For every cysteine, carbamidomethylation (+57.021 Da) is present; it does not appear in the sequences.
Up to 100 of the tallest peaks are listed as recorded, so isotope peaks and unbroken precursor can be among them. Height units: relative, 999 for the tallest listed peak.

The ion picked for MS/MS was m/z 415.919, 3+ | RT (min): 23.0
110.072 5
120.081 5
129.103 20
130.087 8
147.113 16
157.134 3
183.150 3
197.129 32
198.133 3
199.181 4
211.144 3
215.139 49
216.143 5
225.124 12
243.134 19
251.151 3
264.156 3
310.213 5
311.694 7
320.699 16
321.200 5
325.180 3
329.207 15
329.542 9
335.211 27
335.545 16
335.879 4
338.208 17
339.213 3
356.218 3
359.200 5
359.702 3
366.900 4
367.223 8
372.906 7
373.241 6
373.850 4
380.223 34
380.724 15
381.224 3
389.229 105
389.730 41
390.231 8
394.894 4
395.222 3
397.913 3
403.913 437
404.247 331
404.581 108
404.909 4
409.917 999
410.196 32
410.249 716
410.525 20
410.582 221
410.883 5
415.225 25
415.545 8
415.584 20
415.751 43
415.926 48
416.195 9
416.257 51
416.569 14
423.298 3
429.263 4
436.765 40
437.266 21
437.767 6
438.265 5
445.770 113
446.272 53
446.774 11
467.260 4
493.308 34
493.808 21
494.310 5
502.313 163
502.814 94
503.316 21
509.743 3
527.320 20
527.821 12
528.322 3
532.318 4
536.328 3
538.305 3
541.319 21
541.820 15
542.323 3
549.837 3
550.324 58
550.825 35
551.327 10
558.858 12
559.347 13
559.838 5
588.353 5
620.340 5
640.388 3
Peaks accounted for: 147.113 [y1 +K]; 264.156 [y4^2+ +RSH]; 640.388 [y5 +I]; 320.699 [y5^2+]; 389.229 [y6^2+ +H]; 445.770 [y7^2+ +L]; 502.313 [y8^2+ +L]; 335.211 [y8^3+]; 558.858 [y9^2+ +L]; 372.906 [y9^3+]; 243.134 [b2 +EL]; 356.218 [b3 +L]; 550.324 [b9^2+]; 129.103 [y1-18]; 130.087 [y1-17]; 311.694 [y5-18^2+]; 380.223 [y6-18^2+]; 436.765 [y7-18^2+]; 493.308 [y8-18^2+]; 225.124 [b2-18]; 338.208 [b3-18]; 588.353 [b5-18]; 541.319 [b9-18^2+]; 215.139 [a2]; 409.917 [parent-18^3+]; 251.151 [int LH]; 110.072 [imm H]; 216.143 [a2 M+1]; 321.200 [y5^2+ M+1]; 335.545 [y8^3+ M+1]; 335.879 [y8^3+ M+2]; 339.213 [b3-18 M+1]; 373.241 [y9^3+ M+1]; 380.724 [y6-18^2+ M+1]; 381.224 [y6-18^2+ M+2]; 389.730 [y6^2+ M+1]; 390.231 [y6^2+ M+2]; 410.249 [parent-18^3+ M+1]; 410.582 [parent-18^3+ M+2]; 437.266 [y7-18^2+ M+1]; 437.767 [y7-18^2+ M+2]; 438.265 [y7-18^2+ M+3]; 446.272 [y7^2+ M+1]; 446.774 [y7^2+ M+2]; 493.808 [y8-18^2+ M+1]; 494.310 [y8-18^2+ M+2]; 502.814 [y8^2+ M+1]; 503.316 [y8^2+ M+2]; 541.820 [b9-18^2+ M+1]; 542.323 [b9-18^2+ M+2]; 550.825 [b9^2+ M+1]; 551.327 [b9^2+ M+2]
First choice: ELLLHIRSHK
How sure: 99%
Next best: none
Share of listed intensity explained: 70%
Cleavages seen: 7 of 9

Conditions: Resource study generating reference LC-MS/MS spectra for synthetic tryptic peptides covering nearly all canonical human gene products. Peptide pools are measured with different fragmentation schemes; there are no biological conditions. The sample: run type: standard. Ion dissociation was performed by HCD. No biological sample was used; the peptides were synthesised.